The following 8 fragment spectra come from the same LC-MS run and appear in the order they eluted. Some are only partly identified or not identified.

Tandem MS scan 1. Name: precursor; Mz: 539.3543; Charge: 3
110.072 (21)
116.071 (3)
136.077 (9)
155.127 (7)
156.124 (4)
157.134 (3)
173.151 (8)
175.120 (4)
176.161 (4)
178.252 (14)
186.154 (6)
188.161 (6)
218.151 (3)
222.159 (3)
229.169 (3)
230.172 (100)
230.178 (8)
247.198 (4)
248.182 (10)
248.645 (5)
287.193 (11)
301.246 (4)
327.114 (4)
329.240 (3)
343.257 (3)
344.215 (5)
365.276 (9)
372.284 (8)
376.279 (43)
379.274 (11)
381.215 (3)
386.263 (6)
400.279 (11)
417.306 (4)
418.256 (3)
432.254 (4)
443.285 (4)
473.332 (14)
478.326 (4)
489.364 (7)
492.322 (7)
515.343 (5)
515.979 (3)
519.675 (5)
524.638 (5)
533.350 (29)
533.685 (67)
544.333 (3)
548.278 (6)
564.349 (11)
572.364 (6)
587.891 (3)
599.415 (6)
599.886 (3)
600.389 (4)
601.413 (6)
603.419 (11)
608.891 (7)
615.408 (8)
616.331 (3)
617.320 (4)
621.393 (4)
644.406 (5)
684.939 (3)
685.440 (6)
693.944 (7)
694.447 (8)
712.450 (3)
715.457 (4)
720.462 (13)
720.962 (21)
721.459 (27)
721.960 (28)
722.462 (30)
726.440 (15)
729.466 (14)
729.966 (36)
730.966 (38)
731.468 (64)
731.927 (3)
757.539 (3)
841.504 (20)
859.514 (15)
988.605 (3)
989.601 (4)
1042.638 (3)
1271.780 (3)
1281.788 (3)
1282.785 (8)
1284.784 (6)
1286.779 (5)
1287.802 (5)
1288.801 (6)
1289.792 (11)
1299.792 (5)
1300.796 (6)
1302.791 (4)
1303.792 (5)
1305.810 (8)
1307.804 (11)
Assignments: 376.28 is y1 +K(+229.16), 473.33 is y2 +P, 715.46 is y4 +LE, 344.22 is b1 +(+229.16)-N, 443.29 is b2 +V, 544.33 is b3 +T, 572.36 is b6++ +K(+229.16)LE, 533.35 is precursor-H2O+++, 230.17 is intact tag
Possible sequences: {"(+229.16)-NVTK(+229.16)LEPK(+229.16)": "leaning, 65%"}

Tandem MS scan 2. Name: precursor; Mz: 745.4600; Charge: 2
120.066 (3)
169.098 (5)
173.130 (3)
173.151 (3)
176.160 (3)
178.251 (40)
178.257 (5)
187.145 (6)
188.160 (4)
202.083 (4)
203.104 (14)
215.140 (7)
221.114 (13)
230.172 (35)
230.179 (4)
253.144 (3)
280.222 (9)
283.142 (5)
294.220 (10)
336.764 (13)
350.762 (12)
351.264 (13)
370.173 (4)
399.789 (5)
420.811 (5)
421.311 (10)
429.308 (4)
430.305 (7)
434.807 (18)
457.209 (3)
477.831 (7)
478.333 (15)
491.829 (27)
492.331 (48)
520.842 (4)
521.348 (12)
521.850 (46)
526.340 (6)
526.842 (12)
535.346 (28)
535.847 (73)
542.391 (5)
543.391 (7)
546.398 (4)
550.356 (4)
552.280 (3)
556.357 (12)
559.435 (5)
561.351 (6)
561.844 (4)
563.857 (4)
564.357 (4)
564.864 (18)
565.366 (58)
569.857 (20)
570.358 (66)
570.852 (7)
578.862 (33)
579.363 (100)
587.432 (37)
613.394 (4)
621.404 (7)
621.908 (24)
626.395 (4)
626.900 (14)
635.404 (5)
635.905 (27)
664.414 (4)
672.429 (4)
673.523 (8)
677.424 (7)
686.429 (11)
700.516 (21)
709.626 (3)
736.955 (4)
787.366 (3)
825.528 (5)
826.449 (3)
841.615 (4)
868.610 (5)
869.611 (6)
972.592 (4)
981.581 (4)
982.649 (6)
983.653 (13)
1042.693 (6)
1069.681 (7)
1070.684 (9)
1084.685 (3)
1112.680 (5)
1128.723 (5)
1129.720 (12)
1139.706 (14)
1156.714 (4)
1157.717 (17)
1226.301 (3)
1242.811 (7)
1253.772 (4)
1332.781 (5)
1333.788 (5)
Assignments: 120.07 is y1 +T, 221.11 is y2 +T, 587.43 is b1 +(+229.16)-K(+229.16), 700.52 is b2 +L, 868.61 is b4 +PA, 982.65 is b5 +N, 491.83 is b5++, 1069.68 is b6 +S, 535.35 is b6++, 1156.71 is b7 +S, 578.86 is b7++, 635.40 is b8++ +L, 203.10 is y2-H2O, 526.34 is b6-H2O++, 569.86 is b7-H2O++, 626.40 is b8-H2O++, 559.44 is a1, 1128.72 is a7, 230.17 is intact tag, 869.61 is b4 iso1, 1070.68 is b6 iso1
Possible sequences: {"(+229.16)-K(+229.16)LPANSSLTT": "fairly confident, 95%"}
Molecular formula: C60[13C]8H118N14[15N]2O20; Calculated mass: 1488.8917 Da; Precursor error: +9.2 ppm; Cleavages seen: 8 of 9; From protein: EamA domain-containing protein (Dhaf_0270, B8G0R9)

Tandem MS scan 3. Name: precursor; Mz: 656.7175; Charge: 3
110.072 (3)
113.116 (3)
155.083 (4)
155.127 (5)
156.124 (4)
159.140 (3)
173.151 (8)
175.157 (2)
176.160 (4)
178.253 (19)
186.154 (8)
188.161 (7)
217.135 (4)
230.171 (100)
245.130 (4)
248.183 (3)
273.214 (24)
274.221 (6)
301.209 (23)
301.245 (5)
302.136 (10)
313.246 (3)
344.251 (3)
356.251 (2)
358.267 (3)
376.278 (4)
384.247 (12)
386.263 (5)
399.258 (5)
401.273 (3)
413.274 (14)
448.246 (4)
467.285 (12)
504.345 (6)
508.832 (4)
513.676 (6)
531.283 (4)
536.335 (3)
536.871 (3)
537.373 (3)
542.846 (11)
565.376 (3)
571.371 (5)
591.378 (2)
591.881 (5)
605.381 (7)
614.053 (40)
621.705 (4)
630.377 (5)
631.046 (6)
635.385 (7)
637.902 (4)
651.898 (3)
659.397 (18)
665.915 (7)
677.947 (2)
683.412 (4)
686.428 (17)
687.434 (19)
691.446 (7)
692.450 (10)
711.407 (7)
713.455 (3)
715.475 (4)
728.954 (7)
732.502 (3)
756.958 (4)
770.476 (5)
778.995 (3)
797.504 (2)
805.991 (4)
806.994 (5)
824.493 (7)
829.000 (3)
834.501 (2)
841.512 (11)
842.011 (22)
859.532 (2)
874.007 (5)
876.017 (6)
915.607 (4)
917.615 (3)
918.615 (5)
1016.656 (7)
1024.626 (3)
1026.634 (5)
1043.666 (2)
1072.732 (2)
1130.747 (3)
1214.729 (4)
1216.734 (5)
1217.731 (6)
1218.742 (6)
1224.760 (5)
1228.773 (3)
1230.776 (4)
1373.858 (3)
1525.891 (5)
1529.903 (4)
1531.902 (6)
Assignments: 302.14 is y3 +PGE, 659.40 is y4 +K(+229.16), 1016.66 is y5 +K(+229.16), 508.83 is y5++, 565.38 is y6++ +I, 1373.86 is y8 +PF, 687.43 is y8++, 301.21 is b1 +(+229.16)-A, 448.25 is b2 +M(+15.99), 384.25 is b2-CH4SO, 531.28 is b3-CH4SO, 273.21 is a1, 635.39 is precursor-CH4SO+++, 230.17 is intact tag
Possible sequences: {"(+229.16)-AM(+15.99)M(+15.99)PFIK(+229.16)K(+229.16)PGE": "leaning, 65%"}

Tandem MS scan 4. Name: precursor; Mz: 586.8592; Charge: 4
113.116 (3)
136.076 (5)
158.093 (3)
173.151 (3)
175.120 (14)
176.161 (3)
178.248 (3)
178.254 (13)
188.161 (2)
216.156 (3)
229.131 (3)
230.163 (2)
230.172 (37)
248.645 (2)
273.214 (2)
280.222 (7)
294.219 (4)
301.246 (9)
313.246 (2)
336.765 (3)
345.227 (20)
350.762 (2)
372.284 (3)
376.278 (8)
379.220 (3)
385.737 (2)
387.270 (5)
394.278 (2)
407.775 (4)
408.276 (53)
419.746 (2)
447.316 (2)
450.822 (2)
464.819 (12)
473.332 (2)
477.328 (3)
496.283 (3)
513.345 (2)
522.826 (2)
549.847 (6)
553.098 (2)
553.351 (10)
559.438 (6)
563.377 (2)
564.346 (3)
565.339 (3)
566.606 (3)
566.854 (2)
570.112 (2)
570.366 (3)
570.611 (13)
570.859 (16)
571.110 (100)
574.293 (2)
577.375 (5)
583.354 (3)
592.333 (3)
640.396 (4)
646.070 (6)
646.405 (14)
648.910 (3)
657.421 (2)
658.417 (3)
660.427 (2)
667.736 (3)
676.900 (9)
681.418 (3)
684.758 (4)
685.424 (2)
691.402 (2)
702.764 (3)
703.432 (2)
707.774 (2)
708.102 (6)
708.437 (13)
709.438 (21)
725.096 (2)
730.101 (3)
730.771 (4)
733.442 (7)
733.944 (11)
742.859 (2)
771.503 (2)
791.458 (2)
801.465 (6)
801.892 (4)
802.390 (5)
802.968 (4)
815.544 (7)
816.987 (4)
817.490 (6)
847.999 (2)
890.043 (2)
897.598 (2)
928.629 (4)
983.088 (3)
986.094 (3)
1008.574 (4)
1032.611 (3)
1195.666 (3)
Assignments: 175.12 is y1 +R, 345.23 is y3 +VA, 522.83 is y7++, 294.22 is b1++ +(+229.16)-K(+229.16), 350.76 is b2++ +I, 815.54 is b3 +D, 408.28 is b3++, 928.63 is b4 +L, 464.82 is b4++, 513.35 is b5++ +P, 577.38 is b6++ +Q, 158.09 is y1-NH3, 229.13 is y2-NH3, 559.44 is a1, 570.86 is precursor-CH4SO++++, 230.17 is intact tag
Possible sequences: {"(+229.16)-K(+229.16)IDLPQM(+15.99)NK(+229.16)LDVAR": "fairly confident, 95%"}
Molecular formula: C95[13C]12H185N24[15N]3O28S; Calculated mass: 2343.3917 Da; Precursor error: +6.8 ppm; Cleavages seen: 9 of 13; From protein: Coenzyme A biosynthesis bifunctional protein CoaBC (coaBC, B8FSC0)

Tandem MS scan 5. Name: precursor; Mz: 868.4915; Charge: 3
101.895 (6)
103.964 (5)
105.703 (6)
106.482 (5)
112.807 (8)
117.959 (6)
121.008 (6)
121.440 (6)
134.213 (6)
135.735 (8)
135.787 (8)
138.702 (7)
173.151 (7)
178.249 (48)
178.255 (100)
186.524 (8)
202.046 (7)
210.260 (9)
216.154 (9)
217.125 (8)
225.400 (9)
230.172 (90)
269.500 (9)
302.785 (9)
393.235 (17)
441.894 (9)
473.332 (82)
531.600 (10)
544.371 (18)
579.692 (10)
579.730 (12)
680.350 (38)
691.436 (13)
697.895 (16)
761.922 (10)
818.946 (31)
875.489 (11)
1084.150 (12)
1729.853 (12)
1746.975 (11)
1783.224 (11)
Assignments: 473.33 is y2 +PK(+229.16), 544.37 is y3 +A, 691.44 is y4 +F, 393.24 is b1 +(+229.16)-Y, 680.35 is b4 +TAD, 697.90 is b10++, 761.92 is b11++ +Q, 818.95 is b12++ +N, 875.49 is b13++ +I, 230.17 is intact tag
Possible sequences: {"(+229.16)-YTADGTAK(+229.16)GAQNIYFAPK(+229.16)": "confident, 98%"}
Molecular formula: C111[13C]12H190N25[15N]3O33; Calculated mass: 2602.4364 Da; Precursor error: +6.3 ppm; Cleavages seen: 9 of 17; From protein: Putative cell wall binding repeat 2-containing protein (Dhaf_4483, B8FWI6)

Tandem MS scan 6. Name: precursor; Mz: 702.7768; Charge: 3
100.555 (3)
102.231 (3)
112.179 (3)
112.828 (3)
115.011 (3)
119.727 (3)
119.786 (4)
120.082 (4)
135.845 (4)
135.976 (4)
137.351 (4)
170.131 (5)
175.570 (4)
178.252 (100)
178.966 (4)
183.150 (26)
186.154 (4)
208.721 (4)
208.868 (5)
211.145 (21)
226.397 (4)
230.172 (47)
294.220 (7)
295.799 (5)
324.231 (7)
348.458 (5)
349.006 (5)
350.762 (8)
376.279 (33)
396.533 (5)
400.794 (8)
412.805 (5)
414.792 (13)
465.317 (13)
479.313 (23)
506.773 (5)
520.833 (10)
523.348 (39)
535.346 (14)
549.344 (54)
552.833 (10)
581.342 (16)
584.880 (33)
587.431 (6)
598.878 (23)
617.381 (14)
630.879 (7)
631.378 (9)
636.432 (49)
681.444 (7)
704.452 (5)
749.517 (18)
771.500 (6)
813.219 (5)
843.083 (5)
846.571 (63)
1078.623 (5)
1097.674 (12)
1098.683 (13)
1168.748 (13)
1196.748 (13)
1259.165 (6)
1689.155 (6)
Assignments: 376.28 is y1 +K(+229.16), 523.35 is y2 +F, 636.43 is y3 +L, 749.52 is y4 +I, 846.57 is y5 +P, 587.43 is b1 +(+229.16)-K(+229.16), 294.22 is b1++, 350.76 is b2++ +L, 414.79 is b3++ +Q, 479.31 is b4++ +E, 552.83 is b5++ +M(+15.99), 581.34 is b6++ +G, 630.88 is b7++ +V, 1097.67 is b6-CH4SO, 1196.75 is b7-CH4SO, 681.44 is precursor-CH4SO+++, 324.23 is internal-PIL, 120.08 is imm F, 230.17 is intact tag, 631.38 is b7++ iso1, 1098.68 is b6-CH4SO iso1
Possible sequences: {"(+229.16)-K(+229.16)LQEM(+15.99)GVPILFK(+229.16)": "confident, 99%"}
Molecular formula: C90[13C]12H171N18[15N]3O23S; Calculated mass: 2105.2891 Da; Precursor error: +9.2 ppm; Cleavages seen: 11 of 11; From protein: Fumarate reductase/succinate dehydrogenase flavoprotein domain protein (Dhaf_2507, B8FUC1)

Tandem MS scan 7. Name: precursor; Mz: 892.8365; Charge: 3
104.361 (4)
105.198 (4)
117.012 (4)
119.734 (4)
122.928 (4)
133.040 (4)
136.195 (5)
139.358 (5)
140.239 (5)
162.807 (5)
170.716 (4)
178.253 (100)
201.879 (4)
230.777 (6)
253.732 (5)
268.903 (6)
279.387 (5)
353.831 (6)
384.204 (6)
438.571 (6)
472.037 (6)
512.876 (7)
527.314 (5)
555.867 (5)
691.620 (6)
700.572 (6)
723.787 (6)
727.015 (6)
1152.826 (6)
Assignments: none made
Possible sequences: unassigned

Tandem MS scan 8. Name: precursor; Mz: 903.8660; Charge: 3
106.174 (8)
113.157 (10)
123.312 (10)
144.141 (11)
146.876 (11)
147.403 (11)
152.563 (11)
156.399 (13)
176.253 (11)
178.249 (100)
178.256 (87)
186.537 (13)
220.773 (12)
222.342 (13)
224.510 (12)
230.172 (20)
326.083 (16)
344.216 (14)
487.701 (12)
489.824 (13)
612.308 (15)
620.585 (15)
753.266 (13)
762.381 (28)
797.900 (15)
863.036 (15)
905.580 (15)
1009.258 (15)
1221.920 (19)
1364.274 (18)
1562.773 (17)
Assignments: none made
Possible sequences: no peptide assigned

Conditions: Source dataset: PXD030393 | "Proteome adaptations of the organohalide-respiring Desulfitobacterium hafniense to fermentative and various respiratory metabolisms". The biological material was derived from Desulfitobacterium hafniense DCB-2. Recorded for this sample: strain: DCB-2; material: cells; extract: OFF-Gel peptide fraction; fraction: 11. Cleavage enzyme: trypsin. Acquisition details: instrument Orbitrap Fusion Lumos, fragmentation HCD.